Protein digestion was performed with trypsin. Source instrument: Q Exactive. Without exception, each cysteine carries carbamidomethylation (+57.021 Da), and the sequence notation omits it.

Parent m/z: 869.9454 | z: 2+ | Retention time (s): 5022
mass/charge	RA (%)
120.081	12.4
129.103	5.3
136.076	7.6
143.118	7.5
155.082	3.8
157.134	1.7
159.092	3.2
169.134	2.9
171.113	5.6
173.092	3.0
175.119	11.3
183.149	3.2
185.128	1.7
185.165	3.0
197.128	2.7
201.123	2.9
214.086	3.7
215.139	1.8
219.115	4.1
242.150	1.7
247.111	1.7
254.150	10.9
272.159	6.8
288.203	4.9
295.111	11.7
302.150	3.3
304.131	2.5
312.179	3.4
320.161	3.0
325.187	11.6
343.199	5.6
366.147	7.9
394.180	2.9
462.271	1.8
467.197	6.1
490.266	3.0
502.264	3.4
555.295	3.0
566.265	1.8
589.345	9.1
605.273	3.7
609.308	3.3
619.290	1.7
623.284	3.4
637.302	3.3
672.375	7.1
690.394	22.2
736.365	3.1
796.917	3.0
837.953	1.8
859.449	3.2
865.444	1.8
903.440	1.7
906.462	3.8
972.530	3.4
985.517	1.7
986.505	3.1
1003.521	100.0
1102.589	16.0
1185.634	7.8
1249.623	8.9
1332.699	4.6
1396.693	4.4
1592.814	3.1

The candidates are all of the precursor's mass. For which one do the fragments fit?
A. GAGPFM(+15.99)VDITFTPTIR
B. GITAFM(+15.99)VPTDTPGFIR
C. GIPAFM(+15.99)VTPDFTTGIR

(B)

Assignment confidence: 0.99
Identified fragments: 1003.521 (y9) | 690.394 (y6) | 1102.589 (y10) | 120.081 (F immonium) | 295.111 (internal FM(+15.99)) | 325.187 (b4-H2O) | 175.119 (y1) | 254.150 (b3-H2O) | 589.345 (y5) | 1249.623 (y11) | 366.147 (internal AFM(+15.99)) | 1185.634 (y11-CH4SO) | 143.118 (a2) | 672.375 (b7-CH4SO) | 272.159 (b3) | 467.197 (internal TAFM(+15.99)) | 343.199 (b4) | 171.113 (b2) | 288.203 (y2) | 1332.699 (y12-CH4SO) | 1396.693 (y12) | 219.115 (internal M(+15.99)V-CO) | 155.082 (internal PG) | 906.462 (y8) | 502.264 (y9++) | 302.150 (internal PGF) | 637.302 (b6) | 609.308 (a6) | 736.365 (b7) | 490.266 (b5) | 173.092 (internal TA) | 320.161 (internal TAF) | 394.180 (internal FM(+15.99)V) | 169.134 (internal VP-CO) | 197.128 (internal VP) | 215.139 (internal IT) | 462.271 (a5) | 247.111 (internal M(+15.99)V) | 619.290 (b6-H2O) | 985.517 (y9-H2O)